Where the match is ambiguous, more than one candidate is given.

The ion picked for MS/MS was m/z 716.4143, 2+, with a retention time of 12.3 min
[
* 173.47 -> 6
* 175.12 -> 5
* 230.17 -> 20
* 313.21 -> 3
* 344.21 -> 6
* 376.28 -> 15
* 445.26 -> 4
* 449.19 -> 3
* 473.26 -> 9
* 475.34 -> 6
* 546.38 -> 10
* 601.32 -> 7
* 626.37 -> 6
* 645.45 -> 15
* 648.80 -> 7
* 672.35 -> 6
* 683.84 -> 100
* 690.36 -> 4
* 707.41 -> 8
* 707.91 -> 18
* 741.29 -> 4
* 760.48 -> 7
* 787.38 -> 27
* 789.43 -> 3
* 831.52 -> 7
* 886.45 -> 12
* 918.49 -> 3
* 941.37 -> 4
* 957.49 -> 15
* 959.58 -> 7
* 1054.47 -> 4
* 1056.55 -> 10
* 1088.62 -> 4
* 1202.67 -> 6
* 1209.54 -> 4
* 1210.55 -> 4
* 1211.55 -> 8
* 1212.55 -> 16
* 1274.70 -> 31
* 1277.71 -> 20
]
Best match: (tmt)-NEQADVAVK(tmt)
Estimated probability: 0.99
Modified residues: a TMT 6/10/11-plex tag on the N-terminus and a TMT 6/10/11-plex tag on K9
Formula: C56[13C]8H108N14[15N]2O20
Calculated monoisotopic mass: 1430.8135 Da
Mass error: +0.4 ppm
Bonds covered: 8 of 8
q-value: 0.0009
Protein match: Single-stranded DNA binding protein Ssb-like OB fold domain-containing protein (CHLRE_03g208000v5, A8IX19)
Species: Chlamydomonas reinhardtii
Observed mass: 1430.814 Da
Order not shown by the fragments: none
Marked peaks:
[
* 173.47 -> 6 "unassigned"
* 175.12 -> 5 "unassigned"
* 230.17 -> 20 "cleaved tag"
* 313.21 -> 3 "unassigned"
* 344.21 -> 6 "b1"
* 376.28 -> 15 "y1"
* 445.26 -> 4 "a2"
* 449.19 -> 3 "unassigned"
* 473.26 -> 9 "b2"
* 475.34 -> 6 "y2"
* 546.38 -> 10 "y3"
* 601.32 -> 7 "b3"
* 626.37 -> 6 "unassigned"
* 645.45 -> 15 "y4"
* 648.80 -> 7 "unassigned"
* 672.35 -> 6 "b4"
* 683.84 -> 100 "unassigned"
* 690.36 -> 4 "unassigned"
* 707.41 -> 8 "p-18(2+)"
* 707.91 -> 18 "p-17(2+)"
* 741.29 -> 4 "unassigned"
* 760.48 -> 7 "y5"
* 787.38 -> 27 "b5"
* 789.43 -> 3 "unassigned"
* 831.52 -> 7 "y6"
* 886.45 -> 12 "b6"
* 918.49 -> 3 "unassigned"
* 941.37 -> 4 "unassigned"
* 957.49 -> 15 "b7"
* 959.58 -> 7 "y7"
* 1054.47 -> 4 "unassigned"
* 1056.55 -> 10 "b8"
* 1088.62 -> 4 "y8"
* 1202.67 -> 6 "unassigned"
* 1209.54 -> 4 "unassigned"
* 1210.55 -> 4 "unassigned"
* 1211.55 -> 8 "unassigned"
* 1212.55 -> 16 "unassigned"
* 1274.70 -> 31 "unassigned"
* 1277.71 -> 20 "unassigned"
]

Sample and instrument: Organism: Chlamydomonas reinhardtii. Conditions of this sample: material: extracellular vesicles from culture medium. Peptides were produced with trypsin as the protease. Mass spectrometer: Orbitrap Fusion. Fragmentation method: HCD.